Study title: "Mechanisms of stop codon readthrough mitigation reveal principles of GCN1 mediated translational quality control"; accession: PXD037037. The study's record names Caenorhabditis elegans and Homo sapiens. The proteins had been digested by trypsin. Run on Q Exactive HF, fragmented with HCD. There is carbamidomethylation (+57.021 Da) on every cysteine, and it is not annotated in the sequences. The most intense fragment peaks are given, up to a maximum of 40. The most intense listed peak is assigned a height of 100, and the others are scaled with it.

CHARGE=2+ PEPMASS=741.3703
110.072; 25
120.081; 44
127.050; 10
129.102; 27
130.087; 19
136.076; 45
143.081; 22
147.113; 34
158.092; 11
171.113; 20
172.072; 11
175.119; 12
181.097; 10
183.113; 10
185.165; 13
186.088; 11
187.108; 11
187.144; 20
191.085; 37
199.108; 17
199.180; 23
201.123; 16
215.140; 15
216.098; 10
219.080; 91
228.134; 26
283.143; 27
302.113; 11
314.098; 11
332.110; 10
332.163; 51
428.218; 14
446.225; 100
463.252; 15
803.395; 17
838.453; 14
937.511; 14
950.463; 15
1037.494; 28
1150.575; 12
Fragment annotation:
y1 +K	147.11
y4 +PSD	446.23
y8	803.40
y9 +F	950.46
y10 +S	1037.49
y11 +I	1150.58
b2 +SM	219.08
b3 +L	332.16
y1-H2O	129.10
y1-NH3	130.09
y4-H2O	428.22
a2	191.09
IS-H2O internal	183.11
IS internal	201.12
immonium F	120.08
Match: SMLISFGSNVPSDK
Probability: 99%
Also possible: none in contention
Mods: none; Elemental formula: C64H104N16O22S; Theoretical neutral mass: 1480.7232 Da; Intensity explained: 56%; Cleavages seen: 7 of 13; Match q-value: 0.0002; Protein match: UDP-glucuronosyltransferase (ugt-26, H2KYQ0); Position in protein: 303-316; Order not shown by the fragments: S1-M2, G7-V10, P11-D13